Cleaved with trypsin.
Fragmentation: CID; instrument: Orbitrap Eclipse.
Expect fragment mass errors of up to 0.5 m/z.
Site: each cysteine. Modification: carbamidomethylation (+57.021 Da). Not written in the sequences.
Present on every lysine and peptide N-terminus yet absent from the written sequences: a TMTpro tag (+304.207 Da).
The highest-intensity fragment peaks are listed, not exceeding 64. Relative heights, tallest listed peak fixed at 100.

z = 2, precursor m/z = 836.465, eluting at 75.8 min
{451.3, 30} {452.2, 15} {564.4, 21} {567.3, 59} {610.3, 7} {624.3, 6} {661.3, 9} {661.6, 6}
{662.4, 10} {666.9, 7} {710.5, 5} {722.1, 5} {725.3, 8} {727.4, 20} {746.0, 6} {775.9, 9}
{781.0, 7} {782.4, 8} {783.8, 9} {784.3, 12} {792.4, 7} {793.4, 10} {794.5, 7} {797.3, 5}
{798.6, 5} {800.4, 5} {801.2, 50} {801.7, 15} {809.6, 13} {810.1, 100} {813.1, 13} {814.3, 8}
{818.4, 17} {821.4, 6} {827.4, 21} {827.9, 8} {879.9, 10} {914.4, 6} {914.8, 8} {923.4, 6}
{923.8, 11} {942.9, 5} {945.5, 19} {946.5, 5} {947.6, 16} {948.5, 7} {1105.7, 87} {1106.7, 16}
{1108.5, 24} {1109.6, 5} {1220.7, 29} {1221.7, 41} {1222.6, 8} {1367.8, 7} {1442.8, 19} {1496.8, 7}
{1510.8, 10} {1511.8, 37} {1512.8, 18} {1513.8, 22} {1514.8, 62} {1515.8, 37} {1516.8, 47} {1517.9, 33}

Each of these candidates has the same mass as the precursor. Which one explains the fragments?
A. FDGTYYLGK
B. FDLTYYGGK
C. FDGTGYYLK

(C)
Number of matched b and y ions: 11 for A, 8 for B and 15 for C.

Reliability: secure, 99%
Interpreted peaks: y1 at 451.3; y2 at 564.4; y3 at 727.4; y5 at 947.6; y7 at 1105.7; y8 at 1220.7; b1 at 452.2; b2 at 567.3; b3 at 624.3; b4 at 725.3; b5 at 782.4; b6 at 945.5; b7 at 1108.5; b8 at 1221.7; y3-NH3 at 710.5; parent-H2O 2+ at 827.4; b6 13C at 946.5; y5 13C at 948.5; y7 13C at 1106.7; b7 13C at 1109.6; b8 13C at 1222.6